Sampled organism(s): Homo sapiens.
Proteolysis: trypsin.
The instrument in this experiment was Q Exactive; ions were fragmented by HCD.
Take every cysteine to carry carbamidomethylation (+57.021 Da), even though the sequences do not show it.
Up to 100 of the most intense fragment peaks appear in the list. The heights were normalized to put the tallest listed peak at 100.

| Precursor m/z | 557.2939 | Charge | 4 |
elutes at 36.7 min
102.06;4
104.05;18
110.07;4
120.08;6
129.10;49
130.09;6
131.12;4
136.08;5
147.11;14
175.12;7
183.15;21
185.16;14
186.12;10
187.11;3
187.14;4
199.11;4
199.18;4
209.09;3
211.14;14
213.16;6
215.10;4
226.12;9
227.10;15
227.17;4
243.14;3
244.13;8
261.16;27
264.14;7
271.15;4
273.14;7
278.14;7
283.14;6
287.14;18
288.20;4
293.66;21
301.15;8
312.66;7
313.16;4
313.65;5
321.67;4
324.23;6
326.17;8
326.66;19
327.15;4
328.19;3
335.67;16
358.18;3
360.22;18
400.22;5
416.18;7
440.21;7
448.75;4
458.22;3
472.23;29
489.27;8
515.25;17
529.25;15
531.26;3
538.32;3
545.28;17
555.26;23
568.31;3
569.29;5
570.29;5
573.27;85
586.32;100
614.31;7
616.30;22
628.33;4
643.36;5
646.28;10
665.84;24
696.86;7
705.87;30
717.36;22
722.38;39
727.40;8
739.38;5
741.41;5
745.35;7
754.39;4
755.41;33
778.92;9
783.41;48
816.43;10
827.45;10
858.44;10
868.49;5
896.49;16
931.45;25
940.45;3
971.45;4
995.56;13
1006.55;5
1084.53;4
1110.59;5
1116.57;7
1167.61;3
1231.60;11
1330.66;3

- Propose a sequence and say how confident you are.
  NRSNTPILVDGKDVMPEVNK - 0.99

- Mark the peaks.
    147.11 y1
  261.16 y2
  360.22 y3
  489.27 y4
  586.32 y5
  293.66 y5++
  717.36 y6
  816.43 y7
  931.45 y8
  1116.57 y10
  1231.60 y11
  616.30 y11++
  1330.66 y12
  665.84 y12++
  722.38 y13++
  778.92 y14++
  827.45 y15++
  271.15 b2
  358.18 b3
  472.23 b4
  573.27 b5
  287.14 b5++
  335.67 b6++
  783.41 b7
  896.49 b8
  448.75 b8++
  995.56 b9
  1110.59 b10
  1167.61 b11
  705.87 b13++
  755.41 b14++
  129.10 y1-H2O
  130.09 y1-NH3
  243.14 y2-H2O
  244.13 y2-NH3
  568.31 y5-H2O
  569.29 y5-NH3
  555.26 b5-H2O
  278.14 b5-H2O++
  326.66 b6-H2O++
  327.15 b6-NH3++
  696.86 b13-H2O++
  545.28 a5
  868.49 a8
  183.15 internal PI-CO
  185.16 internal LV-CO
  186.12 internal GK
  187.11 internal VD-CO
  199.11 internal TP
  199.18 internal IL-CO
  209.09 internal PE-H2O
  211.14 internal PI
  213.16 internal LV
  215.10 internal VD
  227.10 internal PE
  227.17 internal IL
  301.15 internal DGK
  324.23 internal PIL
  326.17 internal PEV
  328.19 internal LVD
  400.22 internal VDGK
  416.18 internal DGKD
  440.21 internal PEVN
  538.32 internal PILVD
  102.06 imm E
  104.05 imm M